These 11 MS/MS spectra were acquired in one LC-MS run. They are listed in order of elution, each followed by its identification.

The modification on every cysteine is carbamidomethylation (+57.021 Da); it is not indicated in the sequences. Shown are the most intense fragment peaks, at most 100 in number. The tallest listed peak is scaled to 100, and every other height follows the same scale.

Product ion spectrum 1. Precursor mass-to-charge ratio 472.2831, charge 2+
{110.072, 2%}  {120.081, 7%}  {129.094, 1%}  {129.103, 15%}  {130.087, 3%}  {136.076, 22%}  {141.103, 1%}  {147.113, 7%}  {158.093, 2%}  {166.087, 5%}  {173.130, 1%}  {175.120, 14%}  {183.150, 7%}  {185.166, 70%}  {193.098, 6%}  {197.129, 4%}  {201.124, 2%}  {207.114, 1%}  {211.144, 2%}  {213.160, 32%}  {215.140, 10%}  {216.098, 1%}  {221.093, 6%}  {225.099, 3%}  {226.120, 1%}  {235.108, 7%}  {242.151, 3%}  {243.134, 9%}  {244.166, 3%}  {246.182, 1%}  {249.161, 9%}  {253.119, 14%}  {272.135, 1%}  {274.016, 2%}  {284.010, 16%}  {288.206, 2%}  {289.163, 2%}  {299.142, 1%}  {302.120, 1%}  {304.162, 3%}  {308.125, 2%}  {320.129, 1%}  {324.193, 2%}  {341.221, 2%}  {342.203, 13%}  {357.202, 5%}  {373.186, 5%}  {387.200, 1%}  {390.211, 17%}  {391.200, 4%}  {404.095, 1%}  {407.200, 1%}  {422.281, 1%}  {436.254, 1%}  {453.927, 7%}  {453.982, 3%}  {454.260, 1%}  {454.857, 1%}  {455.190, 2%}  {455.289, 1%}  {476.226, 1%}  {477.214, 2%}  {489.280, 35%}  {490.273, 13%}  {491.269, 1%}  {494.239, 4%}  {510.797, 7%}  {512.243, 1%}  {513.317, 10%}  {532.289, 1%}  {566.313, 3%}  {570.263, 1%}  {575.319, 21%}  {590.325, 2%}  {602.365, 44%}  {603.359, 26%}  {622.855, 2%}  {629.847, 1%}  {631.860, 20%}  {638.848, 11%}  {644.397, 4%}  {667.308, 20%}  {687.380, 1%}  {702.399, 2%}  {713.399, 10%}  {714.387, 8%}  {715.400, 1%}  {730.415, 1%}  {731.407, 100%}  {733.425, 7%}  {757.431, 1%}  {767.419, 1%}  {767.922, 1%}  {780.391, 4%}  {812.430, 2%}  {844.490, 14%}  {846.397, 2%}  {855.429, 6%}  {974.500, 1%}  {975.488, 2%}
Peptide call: VLQ[Deamidated]IVTNR - 0.99
Modifications: deamidation on Q3; Share of listed intensity explained: 52%; From protein: AP-2 complex subunit alpha-1 (AP2A1, O95782); Location: 465-472
Matched peaks: 158.093 y1-NH3; 173.130 int VT-CO; 175.120 y1; 185.166 a2; 201.124 int VT; 213.160 b2; 215.140 int LQ[Deamidated]-CO; 216.098 int TN; 243.134 int LQ[Deamidated]; 272.135 y2-NH3; 289.163 y2; 324.193 b3-H2O; 342.203 b3; 357.202 y6-H2O++; 373.186 y3-NH3; 390.211 y3; 455.289 b4; 489.280 y4; 602.365 y5; 713.399 y6-H2O; 714.387 y6-NH3; 731.407 y6; 844.490 y7

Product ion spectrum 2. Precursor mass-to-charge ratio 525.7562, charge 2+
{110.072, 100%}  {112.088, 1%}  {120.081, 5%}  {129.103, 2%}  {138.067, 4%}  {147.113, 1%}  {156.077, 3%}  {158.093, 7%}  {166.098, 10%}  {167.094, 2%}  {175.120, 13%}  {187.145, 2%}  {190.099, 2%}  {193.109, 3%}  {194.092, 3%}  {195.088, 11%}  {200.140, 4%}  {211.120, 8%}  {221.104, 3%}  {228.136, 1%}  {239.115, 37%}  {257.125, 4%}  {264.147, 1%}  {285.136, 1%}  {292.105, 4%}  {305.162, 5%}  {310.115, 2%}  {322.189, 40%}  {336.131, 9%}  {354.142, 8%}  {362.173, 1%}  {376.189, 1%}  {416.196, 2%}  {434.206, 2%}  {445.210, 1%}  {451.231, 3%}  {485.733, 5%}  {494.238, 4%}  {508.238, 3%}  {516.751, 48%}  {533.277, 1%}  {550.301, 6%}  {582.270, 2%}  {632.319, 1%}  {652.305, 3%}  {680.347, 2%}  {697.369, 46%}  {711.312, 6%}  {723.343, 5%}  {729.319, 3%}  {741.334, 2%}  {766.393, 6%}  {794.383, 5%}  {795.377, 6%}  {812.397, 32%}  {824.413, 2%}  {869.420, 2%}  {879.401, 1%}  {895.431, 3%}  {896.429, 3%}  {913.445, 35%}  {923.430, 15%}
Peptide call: HTN[Deamidated]FVEFR - 0.99
Modifications: deamidation on N3; Share of listed intensity explained: 80%; From protein: AP-2 complex subunit sigma (AP2S1, P53680); Location: 46-53
Matched peaks: 110.072 immonium H; 112.088 immonium R-NH3; 120.081 immonium F; 158.093 y1-NH3; 175.120 y1; 211.120 a2; 221.104 b2-H2O; 239.115 b2; 305.162 y2-NH3; 322.189 y2; 336.131 b3-H2O; 354.142 b3; 362.173 int N[Deamidated]FV; 376.189 int FVE; 434.206 y3-NH3; 451.231 y3; 516.751 prec-H2O++; 533.277 y4-NH3; 550.301 y4; 582.270 b5-H2O; 680.347 y5-NH3; 697.369 y5; 711.312 b6-H2O; 729.319 b6; 794.383 y6-H2O; 795.377 y6-NH3; 812.397 y6; 895.431 y7-H2O; 896.429 y7-H2O isotope; 913.445 y7

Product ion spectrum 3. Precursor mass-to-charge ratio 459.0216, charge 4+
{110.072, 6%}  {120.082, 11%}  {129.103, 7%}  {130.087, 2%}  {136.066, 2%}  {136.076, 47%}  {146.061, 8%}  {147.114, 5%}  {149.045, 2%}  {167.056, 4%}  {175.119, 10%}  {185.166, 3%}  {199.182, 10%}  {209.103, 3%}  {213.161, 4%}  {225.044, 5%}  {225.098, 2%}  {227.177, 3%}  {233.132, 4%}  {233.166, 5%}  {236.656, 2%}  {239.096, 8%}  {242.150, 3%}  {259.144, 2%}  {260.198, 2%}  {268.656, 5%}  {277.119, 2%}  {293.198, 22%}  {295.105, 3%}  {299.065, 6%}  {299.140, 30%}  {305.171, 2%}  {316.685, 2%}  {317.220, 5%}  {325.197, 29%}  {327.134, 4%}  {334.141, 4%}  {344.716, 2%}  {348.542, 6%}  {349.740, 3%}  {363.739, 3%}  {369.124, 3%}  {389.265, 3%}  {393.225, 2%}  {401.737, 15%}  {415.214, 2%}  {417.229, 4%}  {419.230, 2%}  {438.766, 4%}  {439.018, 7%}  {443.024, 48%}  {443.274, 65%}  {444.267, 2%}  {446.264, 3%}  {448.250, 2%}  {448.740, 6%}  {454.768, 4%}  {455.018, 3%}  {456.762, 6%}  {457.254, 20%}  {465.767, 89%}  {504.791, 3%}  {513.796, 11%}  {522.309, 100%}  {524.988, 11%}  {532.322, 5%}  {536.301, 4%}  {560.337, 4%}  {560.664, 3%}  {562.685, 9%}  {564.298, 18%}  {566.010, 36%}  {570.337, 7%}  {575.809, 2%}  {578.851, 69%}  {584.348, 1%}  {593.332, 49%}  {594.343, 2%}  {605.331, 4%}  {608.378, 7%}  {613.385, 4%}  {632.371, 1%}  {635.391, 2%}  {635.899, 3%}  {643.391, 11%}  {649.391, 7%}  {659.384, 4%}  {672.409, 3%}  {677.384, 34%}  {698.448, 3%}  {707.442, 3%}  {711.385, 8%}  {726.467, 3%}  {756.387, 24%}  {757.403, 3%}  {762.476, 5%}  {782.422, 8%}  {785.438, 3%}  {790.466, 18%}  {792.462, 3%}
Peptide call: M[Oxidation]IRFILIQNRAGKTR - 0.99
Modifications: oxidation on M1; Share of listed intensity explained: 58%; From protein: AP-2 complex subunit sigma (AP2S1, P53680); Location: 1-15
Matched peaks: 120.082 immonium F; 175.119 y1; 199.182 int IL-CO; 227.177 int IL; 233.132 a2; 242.150 int IQ; 259.144 y2-NH3; 344.716 y6++; 348.542 y9+++; 393.225 y7-NH3++; 401.737 y7++; 417.229 b3; 443.024 prec-CH4SO++++; 443.274 y4-H2O; 454.768 prec-NH3++++; 455.018 prec-NH3++++ isotope; 456.762 y8-H2O++; 457.254 y8-NH3++; 465.767 y8++; 513.796 y9-NH3++; 522.309 y9++; 524.988 y13+++; 532.322 y5; 536.301 a4; 562.685 y14+++; 564.298 b4; 570.337 y10-NH3++; 578.851 y10++; 613.385 b5-CH4SO; 635.391 y11++; 649.391 a5; 677.384 b5; 726.467 b6-CH4SO; 762.476 a6; 785.438 y7-NH3; 790.466 b6

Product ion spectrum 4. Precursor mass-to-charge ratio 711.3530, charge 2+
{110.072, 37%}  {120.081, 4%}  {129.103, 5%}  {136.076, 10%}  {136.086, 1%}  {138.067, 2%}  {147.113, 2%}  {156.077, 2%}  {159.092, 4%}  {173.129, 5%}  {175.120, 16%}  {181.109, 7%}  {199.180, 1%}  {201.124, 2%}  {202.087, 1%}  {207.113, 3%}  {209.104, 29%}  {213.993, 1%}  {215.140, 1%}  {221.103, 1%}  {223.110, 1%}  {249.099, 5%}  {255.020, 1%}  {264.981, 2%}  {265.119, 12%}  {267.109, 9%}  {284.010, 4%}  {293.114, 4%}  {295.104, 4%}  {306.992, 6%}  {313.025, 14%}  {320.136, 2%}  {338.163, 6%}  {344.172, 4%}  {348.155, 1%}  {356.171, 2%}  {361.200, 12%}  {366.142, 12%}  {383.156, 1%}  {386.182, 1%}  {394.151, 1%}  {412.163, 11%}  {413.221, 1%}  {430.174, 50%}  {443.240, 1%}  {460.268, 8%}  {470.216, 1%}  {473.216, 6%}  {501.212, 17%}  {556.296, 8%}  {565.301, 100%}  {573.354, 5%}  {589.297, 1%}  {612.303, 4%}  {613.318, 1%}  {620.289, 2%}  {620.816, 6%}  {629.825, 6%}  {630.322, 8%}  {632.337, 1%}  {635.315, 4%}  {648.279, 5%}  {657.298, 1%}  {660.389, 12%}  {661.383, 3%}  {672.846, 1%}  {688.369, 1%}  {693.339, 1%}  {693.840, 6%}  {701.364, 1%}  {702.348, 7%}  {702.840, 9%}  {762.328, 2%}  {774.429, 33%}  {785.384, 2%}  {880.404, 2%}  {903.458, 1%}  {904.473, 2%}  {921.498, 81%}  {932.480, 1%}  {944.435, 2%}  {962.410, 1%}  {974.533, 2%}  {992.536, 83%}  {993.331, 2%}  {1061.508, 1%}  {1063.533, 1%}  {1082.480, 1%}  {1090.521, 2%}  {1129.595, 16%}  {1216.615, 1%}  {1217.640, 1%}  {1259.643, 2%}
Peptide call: YEHAFNSIVWR - 0.99
Modifications: none; Share of listed intensity explained: 84%; From protein: Stonin-2 (STON2, Q8WXE9); Location: 784-794
Matched peaks: 110.072 immonium H; 120.081 immonium F; 136.076 immonium Y; 159.092 immonium W; 173.129 int SI-CO; 175.120 y1; 181.109 int HA-CO; 201.124 int SI; 209.104 int HA; 249.099 int EH-H2O; 265.119 a2; 267.109 int EH; 293.114 b2; 344.172 y2-NH3; 356.171 int HAF; 361.200 y2; 412.163 b3-H2O; 430.174 b3; 443.240 y3-NH3; 460.268 y3; 470.216 int HAFN; 473.216 a4; 501.212 b4; 556.296 y9-H2O++; 565.301 y9++; 573.354 y4; 620.289 a5; 620.816 y10-H2O++; 629.825 y10++; 630.322 y10++ isotope; 648.279 b5; 660.389 y5; 702.348 prec-H2O++; 702.840 prec-NH3++; 762.328 b6; 774.429 y6; 904.473 y7-NH3; 921.498 y7; 944.435 b8-H2O; 974.533 y8-H2O; 992.536 y8; 1061.508 b9; 1129.595 y9

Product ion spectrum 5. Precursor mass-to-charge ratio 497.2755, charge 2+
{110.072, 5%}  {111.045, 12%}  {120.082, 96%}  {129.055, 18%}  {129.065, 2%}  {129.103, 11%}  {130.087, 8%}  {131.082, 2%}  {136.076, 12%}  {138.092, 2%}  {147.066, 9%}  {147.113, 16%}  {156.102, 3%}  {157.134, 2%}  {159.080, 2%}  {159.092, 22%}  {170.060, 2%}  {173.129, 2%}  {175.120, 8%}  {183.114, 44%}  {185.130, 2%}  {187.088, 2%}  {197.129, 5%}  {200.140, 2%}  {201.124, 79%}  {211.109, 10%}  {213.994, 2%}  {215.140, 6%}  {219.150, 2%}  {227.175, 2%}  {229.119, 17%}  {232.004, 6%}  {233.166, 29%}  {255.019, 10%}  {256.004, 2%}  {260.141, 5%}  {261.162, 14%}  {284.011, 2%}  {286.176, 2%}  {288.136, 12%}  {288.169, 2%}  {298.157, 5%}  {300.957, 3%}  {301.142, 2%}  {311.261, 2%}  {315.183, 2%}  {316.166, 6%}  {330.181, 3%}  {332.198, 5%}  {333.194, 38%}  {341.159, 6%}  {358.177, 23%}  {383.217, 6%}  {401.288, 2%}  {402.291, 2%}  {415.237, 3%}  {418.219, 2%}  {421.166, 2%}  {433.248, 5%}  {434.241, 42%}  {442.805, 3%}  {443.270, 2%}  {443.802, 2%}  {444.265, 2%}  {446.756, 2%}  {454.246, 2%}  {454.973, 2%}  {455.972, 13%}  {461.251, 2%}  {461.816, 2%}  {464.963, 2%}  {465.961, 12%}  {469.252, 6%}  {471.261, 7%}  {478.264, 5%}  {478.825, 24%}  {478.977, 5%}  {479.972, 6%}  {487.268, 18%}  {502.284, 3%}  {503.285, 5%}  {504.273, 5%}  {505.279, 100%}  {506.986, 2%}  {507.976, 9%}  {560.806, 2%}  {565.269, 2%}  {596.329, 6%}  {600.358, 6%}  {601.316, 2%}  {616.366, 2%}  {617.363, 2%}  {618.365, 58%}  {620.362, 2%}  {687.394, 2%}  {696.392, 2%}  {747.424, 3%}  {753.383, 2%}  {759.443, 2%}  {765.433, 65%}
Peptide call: Q[Deamidated]VFLATWK - 0.99
Modifications: deamidation on Q1; Share of listed intensity explained: 68%; From protein: AP-2 complex subunit beta (AP2B1, P63010); Location: 835-842
Matched peaks: 120.082 immonium F; 129.103 y1-H2O; 130.087 y1-NH3; 147.113 y1; 157.134 int LA-CO; 159.092 immonium W; 185.130 int LA; 201.124 a2; 211.109 b2-H2O; 229.119 b2; 233.166 int FL-CO; 260.141 int TW-CO; 261.162 int FL; 286.176 int LAT; 288.136 int TW; 315.183 y2-H2O; 316.166 y2-NH3; 332.198 int FLA; 333.194 y2; 358.177 b3-H2O; 383.217 y6++; 433.248 int FLAT; 434.241 y3; 471.261 b4-H2O; 487.268 y4-H2O; 505.279 y4; 600.358 y5-H2O; 618.365 y5; 747.424 y6-H2O; 765.433 y6

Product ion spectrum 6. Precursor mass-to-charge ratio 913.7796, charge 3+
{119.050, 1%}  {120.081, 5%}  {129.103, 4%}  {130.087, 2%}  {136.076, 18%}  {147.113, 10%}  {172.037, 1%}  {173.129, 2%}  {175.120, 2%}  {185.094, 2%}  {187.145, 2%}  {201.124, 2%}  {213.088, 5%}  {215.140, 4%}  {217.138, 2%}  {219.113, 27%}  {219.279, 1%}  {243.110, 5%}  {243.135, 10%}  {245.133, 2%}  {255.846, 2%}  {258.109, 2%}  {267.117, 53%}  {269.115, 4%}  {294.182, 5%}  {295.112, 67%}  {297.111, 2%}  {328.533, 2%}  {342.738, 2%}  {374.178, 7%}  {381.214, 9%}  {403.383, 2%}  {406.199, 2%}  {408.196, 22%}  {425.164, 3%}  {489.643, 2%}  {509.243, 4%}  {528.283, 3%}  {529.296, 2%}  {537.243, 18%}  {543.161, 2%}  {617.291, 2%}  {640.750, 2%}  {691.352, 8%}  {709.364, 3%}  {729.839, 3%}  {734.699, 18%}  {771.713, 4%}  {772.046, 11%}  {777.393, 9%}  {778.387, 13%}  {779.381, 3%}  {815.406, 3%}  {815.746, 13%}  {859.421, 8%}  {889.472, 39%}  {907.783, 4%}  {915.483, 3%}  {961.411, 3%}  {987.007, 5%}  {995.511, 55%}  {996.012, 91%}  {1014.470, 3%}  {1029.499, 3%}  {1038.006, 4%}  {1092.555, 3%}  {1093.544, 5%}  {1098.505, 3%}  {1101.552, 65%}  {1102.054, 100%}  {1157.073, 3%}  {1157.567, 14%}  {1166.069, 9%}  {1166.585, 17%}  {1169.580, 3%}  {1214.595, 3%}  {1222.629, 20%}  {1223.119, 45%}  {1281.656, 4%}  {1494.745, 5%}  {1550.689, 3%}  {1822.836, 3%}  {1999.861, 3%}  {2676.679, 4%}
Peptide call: YMLEPDPDKRPDIYQVSYFSFK as its M+1 isotope - 0.90
Modifications: none; Share of listed intensity explained: 72%; From protein: AP2-associated protein kinase 1 (AAK1, Q2M2I8); Location: 292-313
Matched peaks: 120.081 immonium F; 129.103 y1-H2O; 130.087 y1-NH3; 136.076 immonium Y; 147.113 y1; 185.094 int PD-CO; 213.088 int PD; 215.140 int LE-CO; 217.138 int ML-CO; 243.135 int LE; 245.133 int ML; 267.117 a2; 294.182 y2; 295.112 b2; 374.178 int MLE; 381.214 y3; 408.196 b3; 509.243 a4; 528.283 y4; 537.243 b4; 617.291 int PDIYQ; 691.352 y5; 709.364 int PDPDKR; 778.387 y6; 815.406 y20+++; 815.746 y20+++ isotope; 889.472 y14++; 995.511 y16++; 996.012 y16++ isotope; 1092.555 y18-H2O++; 1101.552 y18++; 1102.054 y18++ isotope; 1157.073 y19-H2O++; 1157.567 y19-NH3++; 1166.069 y19++; 1281.656 y10

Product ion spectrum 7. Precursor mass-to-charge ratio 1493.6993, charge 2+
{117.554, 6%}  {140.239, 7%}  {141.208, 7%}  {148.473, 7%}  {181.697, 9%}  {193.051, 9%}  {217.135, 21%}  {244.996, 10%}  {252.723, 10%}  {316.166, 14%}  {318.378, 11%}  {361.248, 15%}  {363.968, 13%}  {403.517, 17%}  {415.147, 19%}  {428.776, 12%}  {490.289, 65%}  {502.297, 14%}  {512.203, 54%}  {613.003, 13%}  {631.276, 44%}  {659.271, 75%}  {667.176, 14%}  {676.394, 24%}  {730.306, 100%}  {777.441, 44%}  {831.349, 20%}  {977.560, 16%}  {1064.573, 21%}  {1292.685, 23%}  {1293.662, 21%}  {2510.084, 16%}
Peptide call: [Gln->pyro-Glu]-QSTDPFATSSTDPFSAANNSSITSVETLK - 0.90
Modifications: cyclisation to pyroglutamate on the N-terminus; Share of listed intensity explained: 68%; From protein: Epidermal growth factor receptor substrate 15 (EPS15, P42566); Location: 661-689
Matched peaks: 316.166 int PFA; 361.248 y3; 415.147 b4; 490.289 y4; 512.203 b5; 631.276 a6; 659.271 b6; 676.394 y6; 730.306 b7; 777.441 y7; 831.349 b8; 977.560 y9; 1292.685 y12

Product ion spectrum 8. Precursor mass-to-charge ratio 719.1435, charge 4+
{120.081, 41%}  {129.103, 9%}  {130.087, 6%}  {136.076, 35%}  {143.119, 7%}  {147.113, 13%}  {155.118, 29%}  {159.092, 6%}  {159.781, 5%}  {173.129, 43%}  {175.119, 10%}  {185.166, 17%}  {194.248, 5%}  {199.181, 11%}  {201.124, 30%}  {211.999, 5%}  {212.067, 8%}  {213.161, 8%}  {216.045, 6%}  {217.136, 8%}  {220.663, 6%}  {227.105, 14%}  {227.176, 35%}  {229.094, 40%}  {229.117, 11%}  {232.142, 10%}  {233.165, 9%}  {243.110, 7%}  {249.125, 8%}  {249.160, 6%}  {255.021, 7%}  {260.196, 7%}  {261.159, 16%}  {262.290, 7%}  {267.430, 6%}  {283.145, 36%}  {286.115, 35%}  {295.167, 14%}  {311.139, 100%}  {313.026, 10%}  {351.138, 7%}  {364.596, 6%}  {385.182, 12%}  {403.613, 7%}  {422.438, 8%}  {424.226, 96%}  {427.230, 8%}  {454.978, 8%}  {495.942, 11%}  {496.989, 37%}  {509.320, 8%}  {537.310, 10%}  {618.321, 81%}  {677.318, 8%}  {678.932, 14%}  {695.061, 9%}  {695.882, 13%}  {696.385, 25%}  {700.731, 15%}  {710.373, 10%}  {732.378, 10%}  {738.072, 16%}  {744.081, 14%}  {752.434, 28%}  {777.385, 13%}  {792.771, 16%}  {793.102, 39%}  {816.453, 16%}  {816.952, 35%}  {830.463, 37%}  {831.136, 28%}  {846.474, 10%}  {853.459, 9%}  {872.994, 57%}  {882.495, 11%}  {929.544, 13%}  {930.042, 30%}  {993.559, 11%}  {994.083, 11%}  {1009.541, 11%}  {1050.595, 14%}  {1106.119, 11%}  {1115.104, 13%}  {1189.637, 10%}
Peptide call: NNGVLFENQLLQIGVKSEFRQNLGR - 0.99
Modifications: none; Share of listed intensity explained: 29%; From protein: AP-2 complex subunit alpha-1 (AP2A1, O95782); Location: 751-775
Matched peaks: 120.081 immonium F; 175.119 y1; 212.067 b2-NH3; 229.094 b2; 232.142 y2; 286.115 b3; 385.182 b4; 695.882 y12++; 700.731 y18+++; 752.434 y13++; 792.771 y20+++; 793.102 y20+++ isotope; 816.453 y14++; 830.463 y21+++; 872.994 y15++; 882.495 y23+++; 929.544 y16++; 993.559 y17++; 1050.595 y18++; 1106.119 y19-H2O++; 1115.104 y19++

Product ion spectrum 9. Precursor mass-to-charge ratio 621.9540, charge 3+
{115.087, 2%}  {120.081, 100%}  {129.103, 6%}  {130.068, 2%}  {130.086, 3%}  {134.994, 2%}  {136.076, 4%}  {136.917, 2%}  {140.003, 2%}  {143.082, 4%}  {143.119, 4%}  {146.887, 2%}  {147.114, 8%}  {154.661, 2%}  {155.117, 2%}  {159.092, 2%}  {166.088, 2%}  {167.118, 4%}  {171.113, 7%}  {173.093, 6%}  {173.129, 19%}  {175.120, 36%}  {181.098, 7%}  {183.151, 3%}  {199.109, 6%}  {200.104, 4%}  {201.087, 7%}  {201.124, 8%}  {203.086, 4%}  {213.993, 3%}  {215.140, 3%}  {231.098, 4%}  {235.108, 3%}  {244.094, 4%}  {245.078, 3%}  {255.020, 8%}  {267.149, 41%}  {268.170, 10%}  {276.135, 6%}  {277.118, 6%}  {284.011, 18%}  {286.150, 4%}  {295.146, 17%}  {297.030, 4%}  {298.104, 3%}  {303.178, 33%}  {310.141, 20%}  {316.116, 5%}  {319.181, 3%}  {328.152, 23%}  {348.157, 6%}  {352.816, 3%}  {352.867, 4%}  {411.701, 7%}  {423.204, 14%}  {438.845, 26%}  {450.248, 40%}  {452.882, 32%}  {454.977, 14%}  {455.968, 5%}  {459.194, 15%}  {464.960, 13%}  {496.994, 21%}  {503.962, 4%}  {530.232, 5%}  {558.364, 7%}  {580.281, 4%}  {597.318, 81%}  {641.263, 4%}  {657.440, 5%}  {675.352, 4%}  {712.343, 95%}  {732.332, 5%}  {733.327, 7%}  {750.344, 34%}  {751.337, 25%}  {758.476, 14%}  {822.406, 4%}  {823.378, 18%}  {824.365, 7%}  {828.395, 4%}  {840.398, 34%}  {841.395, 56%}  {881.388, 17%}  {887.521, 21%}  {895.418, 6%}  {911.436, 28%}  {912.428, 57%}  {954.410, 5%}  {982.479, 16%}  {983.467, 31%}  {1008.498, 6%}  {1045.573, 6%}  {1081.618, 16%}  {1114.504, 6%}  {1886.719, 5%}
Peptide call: FFQPTEMAAQ[Deamidated]DFFQR - 0.99
Modifications: deamidation on Q10; Share of listed intensity explained: 63%; From protein: AP-2 complex subunit alpha-1 (AP2A1, O95782); Location: 864-878
Matched peaks: 115.087 int AA-CO; 120.081 immonium F; 143.082 int AA; 171.113 int PT-CO; 173.093 int AQ[Deamidated]-CO; 175.120 y1; 181.098 int PT-H2O; 199.109 int PT; 201.087 int AQ[Deamidated]; 203.086 int MA; 231.098 int TE; 245.078 int Q[Deamidated]D; 267.149 a2; 276.135 int FQ; 286.150 y2-NH3; 295.146 b2; 303.178 y2; 310.141 int PTE-H2O; 316.116 int AQ[Deamidated]D; 328.152 int PTE; 348.157 y5-NH3++; 423.204 b3; 450.248 y3; 459.194 int PTEM; 530.232 int PTEMA; 580.281 y4-NH3; 597.318 y4; 712.343 y5; 732.332 b6-H2O; 733.327 b6-NH3; 750.344 b6; 823.378 y6-H2O; 824.365 y6-NH3; 841.395 y6; 881.388 b7; 912.428 y7; 983.467 y8; 1114.504 y9

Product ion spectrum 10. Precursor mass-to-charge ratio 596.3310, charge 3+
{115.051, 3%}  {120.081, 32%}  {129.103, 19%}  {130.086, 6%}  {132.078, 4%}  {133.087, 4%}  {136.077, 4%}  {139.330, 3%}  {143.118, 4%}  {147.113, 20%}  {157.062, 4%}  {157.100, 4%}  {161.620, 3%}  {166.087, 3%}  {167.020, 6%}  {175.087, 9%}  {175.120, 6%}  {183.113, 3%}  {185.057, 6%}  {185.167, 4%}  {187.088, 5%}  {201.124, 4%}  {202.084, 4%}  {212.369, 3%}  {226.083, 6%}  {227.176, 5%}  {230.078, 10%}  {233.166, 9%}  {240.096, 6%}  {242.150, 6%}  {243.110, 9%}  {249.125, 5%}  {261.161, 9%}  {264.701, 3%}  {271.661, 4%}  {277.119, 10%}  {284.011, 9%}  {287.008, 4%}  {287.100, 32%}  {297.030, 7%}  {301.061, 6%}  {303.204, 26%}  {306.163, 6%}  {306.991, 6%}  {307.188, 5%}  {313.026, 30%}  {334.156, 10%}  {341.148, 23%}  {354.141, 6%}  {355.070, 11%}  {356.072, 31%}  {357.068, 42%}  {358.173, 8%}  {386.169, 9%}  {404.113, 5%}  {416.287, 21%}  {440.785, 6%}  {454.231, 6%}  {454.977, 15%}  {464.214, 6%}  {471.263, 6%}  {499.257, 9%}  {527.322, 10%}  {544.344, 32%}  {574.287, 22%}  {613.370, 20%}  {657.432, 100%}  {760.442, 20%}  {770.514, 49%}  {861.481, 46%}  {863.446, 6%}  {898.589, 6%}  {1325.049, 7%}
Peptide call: NN[Deamidated]GVLFENQLLQIGVK - 0.85; N[Deamidated]NGVLFENQLLQIGVK - 0.15
These differ only in where the modification sits.
Modifications: deamidation on N2; Share of listed intensity explained: 49%; From protein: AP-2 complex subunit alpha-1 (AP2A1, O95782); Location: 751-766
Matched peaks, taking the likeliest candidate: 120.081 immonium F; 129.103 y1-H2O; 130.086 y1-NH3; 147.113 y1; 157.100 int GV; 202.084 a2; 227.176 int LL; 230.078 b2; 233.166 int LF-CO; 242.150 int QL; 243.110 int NQ; 249.125 int FE-CO; 261.161 int LF; 277.119 int FE; 287.100 b3; 303.204 y3; 358.173 a4; 386.169 b4; 416.287 y4; 499.257 b5; 527.322 y5-NH3; 544.344 y5; 657.432 y6; 770.514 y7

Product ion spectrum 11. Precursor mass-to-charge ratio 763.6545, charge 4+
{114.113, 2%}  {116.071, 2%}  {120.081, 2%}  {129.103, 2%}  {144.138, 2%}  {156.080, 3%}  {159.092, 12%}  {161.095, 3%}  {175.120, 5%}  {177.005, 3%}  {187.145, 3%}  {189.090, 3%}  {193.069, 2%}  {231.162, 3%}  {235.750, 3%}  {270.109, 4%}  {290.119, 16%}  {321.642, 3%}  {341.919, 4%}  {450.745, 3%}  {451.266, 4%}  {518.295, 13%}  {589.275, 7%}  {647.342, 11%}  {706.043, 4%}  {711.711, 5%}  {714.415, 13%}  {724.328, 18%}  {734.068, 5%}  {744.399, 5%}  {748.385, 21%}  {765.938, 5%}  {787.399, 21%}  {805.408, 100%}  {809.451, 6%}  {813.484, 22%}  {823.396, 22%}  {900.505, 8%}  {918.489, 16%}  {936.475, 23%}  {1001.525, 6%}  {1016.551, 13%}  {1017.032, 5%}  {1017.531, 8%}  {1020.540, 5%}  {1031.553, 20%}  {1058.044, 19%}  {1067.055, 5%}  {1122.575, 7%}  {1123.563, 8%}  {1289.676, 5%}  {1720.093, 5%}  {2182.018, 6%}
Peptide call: TERTIIVSMWAKISTQADTIGTETLER as its M+1 isotope - 0.90
Modifications: none; Share of listed intensity explained: 59%; From protein: Hemoglobin subunit zeta (HBZ, P02008); Location: 6-32
Matched peaks: 159.092 immonium W; 175.120 y1; 450.745 y8-H2O++; 518.295 y4; 647.342 y5; 711.711 b19+++; 714.415 b6; 748.385 y6; 787.399 y7-H2O; 805.408 y7; 813.484 b7; 900.505 b8; 918.489 y8; 1001.525 y9-H2O; 1017.531 prec+++; 1031.553 b9; 1058.044 b19-H2O++; 1067.055 b19++

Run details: The material is from Homo sapiens. The peptides come from proteins digested with trypsin. Fragmentation technique: HCD.